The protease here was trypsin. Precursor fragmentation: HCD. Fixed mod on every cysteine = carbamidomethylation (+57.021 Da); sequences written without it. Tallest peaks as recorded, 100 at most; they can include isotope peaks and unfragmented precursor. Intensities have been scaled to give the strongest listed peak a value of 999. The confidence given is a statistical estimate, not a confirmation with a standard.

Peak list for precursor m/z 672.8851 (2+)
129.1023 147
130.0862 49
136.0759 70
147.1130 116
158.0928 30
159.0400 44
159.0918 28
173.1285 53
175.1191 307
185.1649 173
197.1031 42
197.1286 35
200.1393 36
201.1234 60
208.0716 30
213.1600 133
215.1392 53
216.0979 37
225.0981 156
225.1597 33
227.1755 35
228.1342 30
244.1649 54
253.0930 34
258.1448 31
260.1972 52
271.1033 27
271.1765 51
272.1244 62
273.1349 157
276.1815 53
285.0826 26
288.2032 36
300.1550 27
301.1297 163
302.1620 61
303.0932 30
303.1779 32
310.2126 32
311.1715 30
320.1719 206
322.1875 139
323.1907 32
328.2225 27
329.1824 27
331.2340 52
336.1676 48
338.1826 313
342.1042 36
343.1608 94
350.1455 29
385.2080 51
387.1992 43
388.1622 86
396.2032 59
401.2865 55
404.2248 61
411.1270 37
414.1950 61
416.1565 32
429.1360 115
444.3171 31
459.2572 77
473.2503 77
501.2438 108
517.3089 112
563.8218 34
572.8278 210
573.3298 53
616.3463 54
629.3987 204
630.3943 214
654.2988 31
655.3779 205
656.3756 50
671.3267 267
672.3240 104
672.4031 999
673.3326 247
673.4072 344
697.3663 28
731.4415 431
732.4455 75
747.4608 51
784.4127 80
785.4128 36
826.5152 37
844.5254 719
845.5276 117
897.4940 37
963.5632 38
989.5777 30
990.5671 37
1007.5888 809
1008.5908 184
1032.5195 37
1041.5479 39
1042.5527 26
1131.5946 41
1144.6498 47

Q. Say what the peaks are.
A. {"175.12": "y1 +R", "303.18": "y2 +Q", "404.22": "y3 +T", "517.31": "y4 +L", "630.39": "y5 +L", "731.44": "y6 +T", "844.53": "y7 +L", "1007.59": "y8 +Y", "1144.65": "y9 +H", "572.83": "y9²⁺", "616.35": "y10²⁺ +S", "201.12": "b2 +LS", "338.18": "b3 +H", "501.24": "b4 +Y", "158.09": "y1-NH3", "387.20": "y3-NH3", "826.52": "y7-H2O", "989.58": "y8-H2O", "990.57": "y8-NH3", "563.82": "y9-H2O²⁺", "320.17": "b3-H2O", "697.37": "b6-H2O", "173.13": "a2", "473.25": "a4", "197.10": "int(SH-CO)", "197.13": "int(LT-H2O)", "215.14": "int(LT)", "225.10": "int(SH)", "227.18": "int(LL)", "273.13": "int(HY-CO)", "301.13": "int(HY)", "310.21": "int(LTL-H2O)", "328.22": "int(LTL)", "388.16": "int(SHY)", "136.08": "imm Y", "573.33": "y9²⁺+i", "732.45": "y6+i", "845.53": "y7+i", "1008.59": "y8+i"}

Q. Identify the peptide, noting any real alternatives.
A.
* LSHYLTLLTQR: 0.99

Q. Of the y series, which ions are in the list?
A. y1, y2, y3, y4, y5, y6, y7, y8, y9 and y10.

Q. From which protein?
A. Activating signal cointegrator 1 complex subunit 3 (ASCC3, Q8N3C0), residues 873 to 883.